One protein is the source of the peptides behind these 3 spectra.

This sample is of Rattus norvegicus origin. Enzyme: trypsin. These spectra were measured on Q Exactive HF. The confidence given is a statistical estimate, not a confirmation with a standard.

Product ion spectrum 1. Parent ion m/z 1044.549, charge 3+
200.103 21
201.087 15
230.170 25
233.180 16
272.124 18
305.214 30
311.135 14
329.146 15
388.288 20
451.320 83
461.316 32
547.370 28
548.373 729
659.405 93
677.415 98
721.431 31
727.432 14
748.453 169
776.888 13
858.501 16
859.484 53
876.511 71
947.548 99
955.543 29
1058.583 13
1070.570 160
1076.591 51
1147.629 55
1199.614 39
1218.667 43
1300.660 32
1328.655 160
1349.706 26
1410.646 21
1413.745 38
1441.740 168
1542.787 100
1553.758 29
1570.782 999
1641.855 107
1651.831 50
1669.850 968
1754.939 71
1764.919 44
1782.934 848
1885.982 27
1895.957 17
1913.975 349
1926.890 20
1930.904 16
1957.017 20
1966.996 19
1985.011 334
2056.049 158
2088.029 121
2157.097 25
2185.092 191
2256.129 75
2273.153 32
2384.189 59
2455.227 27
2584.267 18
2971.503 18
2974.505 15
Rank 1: [TMTpro]-RPYPHDEELEVLMAAEAQAEPK[TMTpro] (confidence 99%)
Annotated peaks: internal-AQ (200.103), internal-AE (201.087), internal-AAE (272.124), intact tag (305.214), internal-EAQ-H2O (311.135), internal-EAQ (329.146), y1 (451.320), b1 (461.316), y2 (548.373), y3-H2O (659.405), y3 (677.415), b3 (721.431), y4 (748.453), b10-H2O++ (776.888), y5-H2O (858.501), y5-NH3 (859.484), y5 (876.511), y6 (947.548), b5 (955.543), y7-H2O (1058.583), b6 (1070.570), y7 (1076.591), y8 (1147.629), b7 (1199.614), y9 (1218.667), a8 (1300.660), b8 (1328.655), y10 (1349.706), a9 (1413.745), b9 (1441.740), a10 (1542.787), b10-NH3 (1553.758), b10 (1570.782), a11 (1641.855), b11-H2O (1651.831), b11 (1669.850), a12 (1754.939), b12-H2O (1764.919), b12 (1782.934), a13 (1885.982), b13-H2O (1895.957), b13 (1913.975), a14 (1957.017), b14-H2O (1966.996), b14 (1985.011), b15 (2056.049), a16 (2157.097), b16 (2185.092), b17 (2256.129), b18 (2384.189), b19 (2455.227), b20 (2584.267)

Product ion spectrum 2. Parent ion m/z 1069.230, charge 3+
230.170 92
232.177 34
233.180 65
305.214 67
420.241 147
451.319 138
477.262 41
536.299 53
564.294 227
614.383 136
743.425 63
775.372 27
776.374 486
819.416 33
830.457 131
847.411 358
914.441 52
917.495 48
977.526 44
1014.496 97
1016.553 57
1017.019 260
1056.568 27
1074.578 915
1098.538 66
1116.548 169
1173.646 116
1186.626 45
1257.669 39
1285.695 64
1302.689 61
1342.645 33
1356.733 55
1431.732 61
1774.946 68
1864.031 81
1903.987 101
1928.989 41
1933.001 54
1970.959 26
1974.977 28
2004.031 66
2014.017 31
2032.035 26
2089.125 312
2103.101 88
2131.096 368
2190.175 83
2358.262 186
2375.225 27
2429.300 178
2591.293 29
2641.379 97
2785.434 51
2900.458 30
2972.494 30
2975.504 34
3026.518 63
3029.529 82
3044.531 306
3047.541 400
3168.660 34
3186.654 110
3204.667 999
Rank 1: [TMTpro]-DGSPDAPATPEK[TMTpro]EEVPFSEYK[TMTpro] (confidence 99%)
Annotated peaks: intact tag (305.214), b1 (420.241), y1 (451.319), b2 (477.262), a3 (536.299), b3 (564.294), y2 (614.383), y3 (743.425), b5 (776.374), a6 (819.416), y4 (830.457), b6 (847.411), internal-PEK[TMTpro]EE (917.495), y5 (977.526), internal-PEK[TMTpro]EEV (1016.553), b14++ (1017.019), y6-H2O (1056.568), y6 (1074.578), b9-H2O (1098.538), b9 (1116.548), y7 (1173.646), y8 (1302.689), b11 (1342.645), y9 (1431.732), b12 (1774.946), y10 (1864.031), b13 (1903.987)

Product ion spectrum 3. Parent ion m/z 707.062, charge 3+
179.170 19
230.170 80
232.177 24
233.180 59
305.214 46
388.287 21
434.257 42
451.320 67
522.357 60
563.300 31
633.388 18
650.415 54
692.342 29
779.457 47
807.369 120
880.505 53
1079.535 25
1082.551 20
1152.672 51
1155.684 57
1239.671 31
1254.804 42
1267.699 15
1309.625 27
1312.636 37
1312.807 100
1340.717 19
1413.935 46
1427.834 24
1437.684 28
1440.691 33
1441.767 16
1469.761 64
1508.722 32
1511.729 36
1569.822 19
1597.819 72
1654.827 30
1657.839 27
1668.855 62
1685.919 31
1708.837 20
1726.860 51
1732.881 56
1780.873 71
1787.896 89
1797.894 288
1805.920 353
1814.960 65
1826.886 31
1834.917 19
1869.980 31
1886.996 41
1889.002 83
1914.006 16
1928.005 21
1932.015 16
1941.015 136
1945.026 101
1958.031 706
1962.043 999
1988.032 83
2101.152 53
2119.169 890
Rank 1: [TMTpro]-EEEDK[TMTpro]TEQAK[TMTpro] (confidence 99%)
Annotated peaks: intact tag (305.214), b1 (434.257), y1 (451.320), y2 (522.357), b2 (563.300), y3-NH3 (633.388), y3 (650.415), b3 (692.342), y4 (779.457), b4 (807.369), y5 (880.505), b5 (1239.671), y6 (1312.807), b6 (1340.717), y7 (1427.834), a7 (1441.767), b7 (1469.761), a8 (1569.822), b8 (1597.819), b9 (1668.855), y9 (1685.919), prec (2119.169)

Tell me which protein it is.
Microtubule-associated protein 2 (Map2, P15146).